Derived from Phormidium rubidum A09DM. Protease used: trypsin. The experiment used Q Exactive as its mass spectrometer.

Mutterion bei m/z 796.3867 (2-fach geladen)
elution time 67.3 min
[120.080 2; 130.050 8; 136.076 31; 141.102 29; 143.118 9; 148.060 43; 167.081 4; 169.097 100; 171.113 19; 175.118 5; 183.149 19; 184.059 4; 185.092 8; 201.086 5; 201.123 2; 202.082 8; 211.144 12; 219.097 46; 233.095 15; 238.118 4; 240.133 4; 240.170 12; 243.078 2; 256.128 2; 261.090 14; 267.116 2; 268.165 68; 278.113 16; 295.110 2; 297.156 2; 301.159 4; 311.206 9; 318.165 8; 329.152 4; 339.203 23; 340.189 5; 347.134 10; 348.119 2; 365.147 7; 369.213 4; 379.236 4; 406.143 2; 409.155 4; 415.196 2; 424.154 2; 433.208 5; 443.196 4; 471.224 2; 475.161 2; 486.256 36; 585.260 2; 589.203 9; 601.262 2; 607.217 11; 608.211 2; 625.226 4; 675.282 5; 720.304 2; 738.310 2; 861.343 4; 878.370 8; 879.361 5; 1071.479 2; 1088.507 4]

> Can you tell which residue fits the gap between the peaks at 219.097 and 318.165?
Delta = 99.068; match: valine (V) (residue mass 99.068).

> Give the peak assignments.
y1 = 148.060; y2 = 219.097; y3 = 318.165; y5 = 486.256; b2 = 261.090; b3 = 424.154; b5 = 625.226; b6 = 738.310; y1-H2O = 130.050; y2-H2O = 201.086; b2-H2O = 243.078; b3-H2O = 406.143; b5-H2O = 607.217; b6-H2O = 720.304; b8-H2O = 878.370; b8-NH3 = 879.361; b10-H2O = 1088.507; a2 = 233.095; int GTP-H2O = 238.118; int GTP = 256.128; int PAV = 268.165; int PAVA = 339.203; int YNS-H2O = 347.134; int YNS = 365.147; int LGTP = 369.213; int PIPA = 379.236; int MYN = 409.155; imm(Y) = 136.076

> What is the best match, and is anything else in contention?
1. EMYNSLGTPIPAVAE	0.99

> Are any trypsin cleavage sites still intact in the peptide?
None.

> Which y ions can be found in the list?
y1, y2, y3 and y5.